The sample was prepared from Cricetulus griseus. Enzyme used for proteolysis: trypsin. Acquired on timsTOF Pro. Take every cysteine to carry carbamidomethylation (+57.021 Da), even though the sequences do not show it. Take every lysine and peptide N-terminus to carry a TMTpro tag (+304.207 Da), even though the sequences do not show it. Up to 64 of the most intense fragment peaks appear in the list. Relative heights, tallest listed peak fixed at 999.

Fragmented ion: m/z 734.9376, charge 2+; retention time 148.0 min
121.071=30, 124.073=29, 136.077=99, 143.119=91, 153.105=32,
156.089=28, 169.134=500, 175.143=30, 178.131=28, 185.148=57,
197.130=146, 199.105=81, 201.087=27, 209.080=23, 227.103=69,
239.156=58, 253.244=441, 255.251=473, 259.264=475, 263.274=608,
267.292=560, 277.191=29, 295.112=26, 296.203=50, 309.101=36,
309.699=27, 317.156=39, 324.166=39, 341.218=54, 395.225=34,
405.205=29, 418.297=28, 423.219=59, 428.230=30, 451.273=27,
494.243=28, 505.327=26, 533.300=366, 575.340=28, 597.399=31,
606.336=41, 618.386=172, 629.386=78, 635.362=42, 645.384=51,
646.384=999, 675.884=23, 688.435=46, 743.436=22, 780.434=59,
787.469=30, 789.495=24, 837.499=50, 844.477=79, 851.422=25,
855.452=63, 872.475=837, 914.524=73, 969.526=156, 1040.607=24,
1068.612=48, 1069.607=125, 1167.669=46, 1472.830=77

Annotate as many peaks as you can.
533.300 (b2), 597.399 (y6), 618.386 (a3), 646.384 (b3), 743.436 (b4), 855.452 (b5-NH3), 872.475 (b5), 969.526 (b6), 1040.607 (a7), 1068.612 (b7), 1167.669 (b8)

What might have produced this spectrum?
NNIPEPVVIGI
Est. probability: 98%
Not ruled out: -

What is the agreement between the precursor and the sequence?
Theoretical m/z = 734.9384, thus error = -1.0 ppm.

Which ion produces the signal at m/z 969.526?
The identity of the m/z 969.526 peak is b6: the first 6 residues (NNIPEP), charge 1+.